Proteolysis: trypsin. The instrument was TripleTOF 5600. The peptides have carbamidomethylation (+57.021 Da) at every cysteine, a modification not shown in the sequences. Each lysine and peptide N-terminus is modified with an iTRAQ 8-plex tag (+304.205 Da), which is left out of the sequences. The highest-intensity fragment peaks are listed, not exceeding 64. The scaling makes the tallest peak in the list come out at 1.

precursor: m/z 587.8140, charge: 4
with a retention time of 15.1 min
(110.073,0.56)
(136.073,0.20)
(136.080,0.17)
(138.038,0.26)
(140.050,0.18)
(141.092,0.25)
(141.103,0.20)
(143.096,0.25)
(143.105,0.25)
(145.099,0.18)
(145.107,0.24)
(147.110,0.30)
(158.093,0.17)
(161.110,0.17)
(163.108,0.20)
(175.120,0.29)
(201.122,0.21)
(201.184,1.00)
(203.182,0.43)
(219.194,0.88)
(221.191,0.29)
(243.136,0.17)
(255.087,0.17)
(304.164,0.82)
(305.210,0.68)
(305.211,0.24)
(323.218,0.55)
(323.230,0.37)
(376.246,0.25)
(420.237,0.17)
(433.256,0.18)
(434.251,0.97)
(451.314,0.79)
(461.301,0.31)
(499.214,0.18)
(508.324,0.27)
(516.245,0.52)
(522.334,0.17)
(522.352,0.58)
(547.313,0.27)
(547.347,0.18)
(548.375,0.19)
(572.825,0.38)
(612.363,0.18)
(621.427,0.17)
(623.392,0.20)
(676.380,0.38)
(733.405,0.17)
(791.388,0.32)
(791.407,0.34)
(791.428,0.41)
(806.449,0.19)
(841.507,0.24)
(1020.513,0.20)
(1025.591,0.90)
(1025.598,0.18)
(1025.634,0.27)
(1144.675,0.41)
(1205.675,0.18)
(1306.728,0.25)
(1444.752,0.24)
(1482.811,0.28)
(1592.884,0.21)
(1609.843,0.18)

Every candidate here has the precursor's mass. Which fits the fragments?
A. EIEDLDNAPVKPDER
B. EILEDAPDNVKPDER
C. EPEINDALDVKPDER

Option A. Number of matched b and y ions: 10 for A, 6 for B and 4 for C.

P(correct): 0.99
Fragment annotation: 175.120 y1, 304.164 y2, 516.245 y4, 1144.675 y7, 572.825 y7(2+), 1444.752 y10, 434.251 b1, 547.347 b2, 676.380 b3, 791.407 b4, 158.093 y1-NH3, 499.214 y4-NH3, 841.507 PVKPD internal, 305.211 cleaved tag